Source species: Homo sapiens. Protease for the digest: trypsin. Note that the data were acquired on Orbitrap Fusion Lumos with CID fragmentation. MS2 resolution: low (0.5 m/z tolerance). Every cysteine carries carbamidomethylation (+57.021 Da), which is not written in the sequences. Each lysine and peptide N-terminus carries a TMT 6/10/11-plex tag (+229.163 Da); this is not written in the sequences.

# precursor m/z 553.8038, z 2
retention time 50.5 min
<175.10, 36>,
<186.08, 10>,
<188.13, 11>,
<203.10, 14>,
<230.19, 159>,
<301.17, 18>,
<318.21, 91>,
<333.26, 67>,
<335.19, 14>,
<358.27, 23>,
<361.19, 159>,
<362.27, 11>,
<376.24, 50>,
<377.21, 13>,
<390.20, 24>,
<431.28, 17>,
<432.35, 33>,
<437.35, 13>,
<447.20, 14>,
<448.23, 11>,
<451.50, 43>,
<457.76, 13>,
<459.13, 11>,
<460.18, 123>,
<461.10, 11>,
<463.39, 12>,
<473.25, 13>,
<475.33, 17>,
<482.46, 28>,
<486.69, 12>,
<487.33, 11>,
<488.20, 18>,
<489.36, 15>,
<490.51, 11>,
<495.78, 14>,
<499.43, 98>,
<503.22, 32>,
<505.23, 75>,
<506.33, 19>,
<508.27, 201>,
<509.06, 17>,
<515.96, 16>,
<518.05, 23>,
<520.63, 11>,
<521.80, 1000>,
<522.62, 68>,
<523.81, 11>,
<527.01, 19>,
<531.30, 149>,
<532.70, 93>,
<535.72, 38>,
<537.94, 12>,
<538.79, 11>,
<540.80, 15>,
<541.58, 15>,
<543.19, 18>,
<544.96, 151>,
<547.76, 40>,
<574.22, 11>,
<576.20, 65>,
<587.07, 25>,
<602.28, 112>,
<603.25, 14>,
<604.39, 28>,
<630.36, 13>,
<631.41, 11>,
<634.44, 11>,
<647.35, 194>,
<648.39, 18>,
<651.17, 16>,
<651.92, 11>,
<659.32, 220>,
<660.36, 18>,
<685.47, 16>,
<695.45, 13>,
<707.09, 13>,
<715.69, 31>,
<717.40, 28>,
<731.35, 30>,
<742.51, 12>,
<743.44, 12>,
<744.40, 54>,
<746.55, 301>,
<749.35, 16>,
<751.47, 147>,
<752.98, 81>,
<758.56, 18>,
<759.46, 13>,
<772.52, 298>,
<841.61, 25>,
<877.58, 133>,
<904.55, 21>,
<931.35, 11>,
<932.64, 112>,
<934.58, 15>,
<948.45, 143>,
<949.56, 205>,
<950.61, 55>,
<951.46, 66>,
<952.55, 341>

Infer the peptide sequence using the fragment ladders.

The neutral mass calculated from the precursor m/z 553.8038 and charge 2+ is 1105.593 Da.

y series, C-terminal residue first, counted from water plus a proton (19.018):
y1 175.10: +156.08 = R
y 505.23: +330.13 = a stretch that the mass alone does not identify
y 576.20: +70.97 = A
y 647.35: +71.15 = A
y 746.55: +99.20 = V
Gap from the last y ion to MH+: 360.05 = M with the terminal +229.16

b ions, from the N-terminus, starting at a proton (1.007):
b1 361.19: +360.18 = M with the terminal +229.16
b2 460.18: +98.99 = V
b3 531.30: +71.12 = A
b4 602.28: +70.98 = A
b5 659.32: +57.04 = G
b6 772.52: +113.20 = L/I
Last b ion to MH+ minus water: 316.07 = a gap that may be C(+57.02) + R (this step gives no order)

Given the precursor mass, the b ion at 772.52 and the y ion at 175.10 break bonds that are 159.99 apart: C(+57.02)

The matching peptide is MVAAGICR; 1105.594 Da is its calculated mass. The mass differences alone cannot distinguish L from I.

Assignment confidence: 99%
Annotation: y1 +R (175.10); y4 +GIC (505.23); y5 +A (576.20); y6 +A (647.35); y7 +V (746.55); b1 +M (361.19); b2 +V (460.18); b3 +A (531.30); b4 +A (602.28); b5 +G (659.32); b6 +I (772.52); a1 (333.26); a2 (432.35); a3 (503.22); a6 (744.40); a7 (904.55); precursor-H2O(2+) (544.96); b1+i (362.27); b2+i (461.10); y4+i (506.33); b4+i (603.25); y6+i (648.39); b5+i (660.36)